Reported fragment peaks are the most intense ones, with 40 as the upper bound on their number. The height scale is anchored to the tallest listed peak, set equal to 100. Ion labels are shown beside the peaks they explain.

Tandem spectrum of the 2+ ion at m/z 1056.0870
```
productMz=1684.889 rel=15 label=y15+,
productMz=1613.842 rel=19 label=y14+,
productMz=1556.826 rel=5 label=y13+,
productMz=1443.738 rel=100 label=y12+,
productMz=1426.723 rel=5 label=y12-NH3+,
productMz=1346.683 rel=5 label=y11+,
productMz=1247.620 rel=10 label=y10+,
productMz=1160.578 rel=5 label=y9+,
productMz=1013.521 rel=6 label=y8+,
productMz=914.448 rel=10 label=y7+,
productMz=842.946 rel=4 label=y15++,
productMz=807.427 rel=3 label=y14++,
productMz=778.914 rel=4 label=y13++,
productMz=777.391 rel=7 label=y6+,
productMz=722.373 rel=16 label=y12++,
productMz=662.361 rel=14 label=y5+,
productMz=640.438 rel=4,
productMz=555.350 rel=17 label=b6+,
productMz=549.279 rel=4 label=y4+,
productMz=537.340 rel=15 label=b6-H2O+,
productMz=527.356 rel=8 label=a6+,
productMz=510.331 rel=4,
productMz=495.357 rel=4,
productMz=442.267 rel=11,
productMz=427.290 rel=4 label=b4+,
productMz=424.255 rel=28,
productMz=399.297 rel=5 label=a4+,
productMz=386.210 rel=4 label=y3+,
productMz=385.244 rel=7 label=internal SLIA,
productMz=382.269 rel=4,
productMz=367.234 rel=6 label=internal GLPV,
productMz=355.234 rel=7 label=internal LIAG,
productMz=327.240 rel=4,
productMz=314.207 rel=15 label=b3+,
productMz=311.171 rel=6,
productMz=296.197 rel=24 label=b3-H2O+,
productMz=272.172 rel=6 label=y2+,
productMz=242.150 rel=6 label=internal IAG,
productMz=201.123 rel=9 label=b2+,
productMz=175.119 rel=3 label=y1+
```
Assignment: LSLIAGLPVSFVHDLYNPR (confident)
Modified residues: none | Chemical formula: C99H155N25O26 | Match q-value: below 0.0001 | Protein: DUF4139 domain-containing protein (MXAN_0657, Q1DEJ8) | Residues: 250-268 | Taxon: Myxococcus xanthus | Order not fixed by the main ion series: L1-S2

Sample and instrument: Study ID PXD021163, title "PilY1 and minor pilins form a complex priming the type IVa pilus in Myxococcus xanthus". Material from Myxococcus xanthus DK 1622 was analysed. Sample conditions: strain: DK1622 derivative. Enzyme used for proteolysis: trypsin. The mass spectrometer was Q Exactive.